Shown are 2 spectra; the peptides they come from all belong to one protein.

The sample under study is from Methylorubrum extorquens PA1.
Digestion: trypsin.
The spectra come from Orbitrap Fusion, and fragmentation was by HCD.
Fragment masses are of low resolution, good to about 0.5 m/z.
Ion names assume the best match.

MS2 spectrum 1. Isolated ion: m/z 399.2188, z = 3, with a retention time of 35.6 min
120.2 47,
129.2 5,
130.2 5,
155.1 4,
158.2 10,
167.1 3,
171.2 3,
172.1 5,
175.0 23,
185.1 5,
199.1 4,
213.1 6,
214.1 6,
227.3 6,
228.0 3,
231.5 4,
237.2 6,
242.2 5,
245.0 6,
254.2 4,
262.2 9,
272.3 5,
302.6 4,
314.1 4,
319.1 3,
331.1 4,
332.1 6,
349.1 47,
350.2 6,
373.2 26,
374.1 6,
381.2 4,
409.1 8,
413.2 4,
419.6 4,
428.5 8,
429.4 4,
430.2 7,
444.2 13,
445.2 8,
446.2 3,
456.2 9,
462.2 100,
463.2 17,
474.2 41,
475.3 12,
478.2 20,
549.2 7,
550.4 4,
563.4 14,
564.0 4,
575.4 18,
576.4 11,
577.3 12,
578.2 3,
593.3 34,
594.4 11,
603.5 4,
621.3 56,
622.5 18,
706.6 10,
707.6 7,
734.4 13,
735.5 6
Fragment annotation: y1 +R at 175.0; y2 +S at 262.2; y3 +S at 349.1; y4 +L at 462.2; y5 +I at 575.4; b3 +RTD at 373.2; b4 +T at 474.2; b5 +F at 621.3; b6 +I at 734.4; y1-NH3 at 158.2; y3-H2O at 331.1; y3-NH3 at 332.1; y4-H2O at 444.2; b4-H2O at 456.2; a1 at 129.2; imm(F) at 120.2; y3 isotope at 350.2; b3 isotope at 374.1; y4 isotope at 463.2; b4 isotope at 475.3; b5 isotope at 622.5; b6 isotope at 735.5
Best match: RTDTFILSSR (prob. 99%)

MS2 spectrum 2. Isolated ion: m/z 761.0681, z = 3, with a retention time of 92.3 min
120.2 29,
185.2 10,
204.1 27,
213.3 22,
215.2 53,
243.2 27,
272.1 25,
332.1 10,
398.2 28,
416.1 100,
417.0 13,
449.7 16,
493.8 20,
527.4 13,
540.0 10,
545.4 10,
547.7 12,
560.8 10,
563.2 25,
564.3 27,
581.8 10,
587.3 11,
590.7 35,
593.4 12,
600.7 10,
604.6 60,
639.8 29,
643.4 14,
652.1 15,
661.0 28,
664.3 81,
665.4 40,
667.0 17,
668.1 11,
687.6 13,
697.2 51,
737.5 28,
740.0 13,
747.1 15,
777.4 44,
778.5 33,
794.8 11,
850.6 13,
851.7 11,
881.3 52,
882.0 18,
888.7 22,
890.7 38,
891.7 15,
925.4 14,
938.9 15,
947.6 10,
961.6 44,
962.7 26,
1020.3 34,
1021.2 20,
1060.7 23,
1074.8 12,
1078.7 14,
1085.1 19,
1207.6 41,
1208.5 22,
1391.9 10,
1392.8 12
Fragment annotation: y2 +GK at 204.1; y4 +PD at 416.1; y5 +F at 563.2; y6 +T at 664.3; y7 +I at 777.4; y8 +L at 890.7; y9 +A at 961.6; y10 +I at 1074.8; y13++ +TAF at 697.2; y16++ +PNR at 881.3; y17++ +D at 938.9; y18++ +Y at 1020.3; b2 +IE at 243.2; b9 at 1060.7; b10 +F at 1207.6; b10++ at 604.6; b11++ +I at 661.0; y4-H2O at 398.2; b11-H2O++ at 652.1; b12-H2O++ at 687.6; a2 at 215.2; imm(F) at 120.2; y4 isotope at 417.0; y6 isotope at 665.4; y8 isotope at 891.7; y9 isotope at 962.7; b10 isotope at 1208.5
Best match: IEYDPNRTAFIALITFPDGK (prob. 99%)

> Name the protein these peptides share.
Large ribosomal subunit protein uL2 (rplB, A9W4Q4).

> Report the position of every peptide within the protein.
IEYDPNRTAFIALITFPDGK (82-101), RTDTFILSSR (264-273).

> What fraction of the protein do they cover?
The covered part amounts to 30 of 278 residues (11%).